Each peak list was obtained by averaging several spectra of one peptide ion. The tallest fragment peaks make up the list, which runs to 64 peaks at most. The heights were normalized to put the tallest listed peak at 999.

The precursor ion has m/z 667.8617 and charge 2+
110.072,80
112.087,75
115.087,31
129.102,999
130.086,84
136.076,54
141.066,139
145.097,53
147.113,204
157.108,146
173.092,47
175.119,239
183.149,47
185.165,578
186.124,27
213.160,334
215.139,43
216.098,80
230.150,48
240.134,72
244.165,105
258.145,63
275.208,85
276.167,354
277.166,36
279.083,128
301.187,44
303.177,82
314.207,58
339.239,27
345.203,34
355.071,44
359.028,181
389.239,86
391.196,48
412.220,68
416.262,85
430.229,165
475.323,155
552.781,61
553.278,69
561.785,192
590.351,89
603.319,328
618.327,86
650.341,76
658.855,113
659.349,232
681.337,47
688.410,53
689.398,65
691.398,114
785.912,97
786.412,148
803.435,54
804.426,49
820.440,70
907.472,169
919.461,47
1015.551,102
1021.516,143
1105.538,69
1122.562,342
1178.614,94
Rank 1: VLTNSETN[+0.9840]SIKK, probability 0.99
Protein: Uncharacterized protein YjbD (yjbD, P32685) | Protein positions: 33-44 | Order not fixed by the main ion series: S9-I10
Annotation: y1-H2O (129.102), y1-NH3 (130.086), y1 (147.113), a2 (185.165), b2 (213.160), int LT (215.139), int TN (216.098), y2 (275.208), b3 (314.207), y4 (475.323), y10-H2O^2+ (552.781), y10-H2O^2+ isotope (553.278), y10^2+ (561.785), y5 (590.351), y11^2+ (618.327), p-H2O^2+ (658.855), p-NH3^2+ (659.349), y6 (691.398), y7 (820.440), y8 (907.472), y9 (1021.516), y10-NH3 (1105.538), y10 (1122.562)

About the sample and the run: The sample was sourced from Escherichia coli. MS2 fragmentation method: HCD.